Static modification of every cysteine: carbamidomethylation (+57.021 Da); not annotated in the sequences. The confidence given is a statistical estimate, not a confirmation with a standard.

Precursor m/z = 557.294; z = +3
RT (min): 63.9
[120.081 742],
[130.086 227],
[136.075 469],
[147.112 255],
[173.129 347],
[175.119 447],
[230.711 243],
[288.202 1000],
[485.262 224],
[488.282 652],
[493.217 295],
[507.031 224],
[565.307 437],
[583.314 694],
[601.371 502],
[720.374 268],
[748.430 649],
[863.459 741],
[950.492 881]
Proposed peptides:
* ERLPSHSDFLAELR, 99%
Formula: C73H116N22O23; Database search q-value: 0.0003; Organism: Homo sapiens
Peak identities: 120.08 (imm F), 175.12 (y1), 288.20 (y2), 488.28 (y4), 565.31 (b5-H2O), 583.31 (b5), 601.37 (y5), 720.37 (b6), 748.43 (y6), 863.46 (y7), 950.49 (y8)

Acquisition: The sample material stems from Homo sapiens. Conditions of this sample: material: wound fluid; clinical group: fingertip amputation wound; treatment: silicone finger cap. The digesting enzyme was trypsin. The data come from Q Exactive HF.